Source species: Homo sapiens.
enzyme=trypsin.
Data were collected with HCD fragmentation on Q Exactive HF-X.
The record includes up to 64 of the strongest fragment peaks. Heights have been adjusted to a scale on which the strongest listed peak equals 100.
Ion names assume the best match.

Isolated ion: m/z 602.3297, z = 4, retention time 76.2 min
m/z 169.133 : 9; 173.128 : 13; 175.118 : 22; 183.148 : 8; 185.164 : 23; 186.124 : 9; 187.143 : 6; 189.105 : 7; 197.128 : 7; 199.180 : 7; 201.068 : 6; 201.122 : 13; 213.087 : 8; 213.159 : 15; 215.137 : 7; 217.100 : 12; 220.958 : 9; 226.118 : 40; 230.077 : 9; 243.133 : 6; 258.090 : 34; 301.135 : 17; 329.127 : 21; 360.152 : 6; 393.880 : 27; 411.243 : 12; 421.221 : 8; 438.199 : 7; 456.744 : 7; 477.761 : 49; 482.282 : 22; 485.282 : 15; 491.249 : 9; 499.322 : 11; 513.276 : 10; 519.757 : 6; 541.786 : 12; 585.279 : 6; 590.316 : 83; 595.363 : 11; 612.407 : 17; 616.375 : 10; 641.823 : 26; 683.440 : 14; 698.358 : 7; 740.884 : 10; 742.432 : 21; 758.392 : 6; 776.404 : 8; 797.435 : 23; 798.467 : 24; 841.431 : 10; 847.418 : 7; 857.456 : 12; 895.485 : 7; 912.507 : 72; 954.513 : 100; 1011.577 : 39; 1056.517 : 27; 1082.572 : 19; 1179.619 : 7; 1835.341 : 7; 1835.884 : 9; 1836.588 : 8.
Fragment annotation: TV-CO internal (173.13); y1 (175.12); VL-CO internal (185.16); b2 (186.12); IC-CO internal (189.11); CP internal (201.07); TV internal (201.12); PD internal (213.09); VL internal (213.16); IC internal (217.10); PGA internal (226.12); DN internal (230.08); CPG internal (258.09); CPGA internal (329.13); PDF internal (360.15); y11+++ (393.88); y3 (411.24); PGAPD internal (438.20); y8++ (477.76); y4 (482.28); b5 (499.32); y9++ (513.28); y10++ (541.79); y11++ (590.32); y5 (595.36); b6 (612.41); y12++ (641.82); b7 (683.44); y13++ (698.36); y6 (742.43); b8 (798.47); y7 (857.46); b9-NH3 (895.49); b9 (912.51); y8 (954.51); b10 (1011.58); y10 (1082.57); y11 (1179.62)
Proposed peptide: KGTVLLADNVICPGAPDFLAHVR, high
Modified residues: none
Calculated monoisotopic mass: 2405.2889 Da
Precursor error: +0.3 ppm
Share of listed intensity explained: 77%
Taxon: Homo sapiens
Precursor neutral mass: 2405.290 Da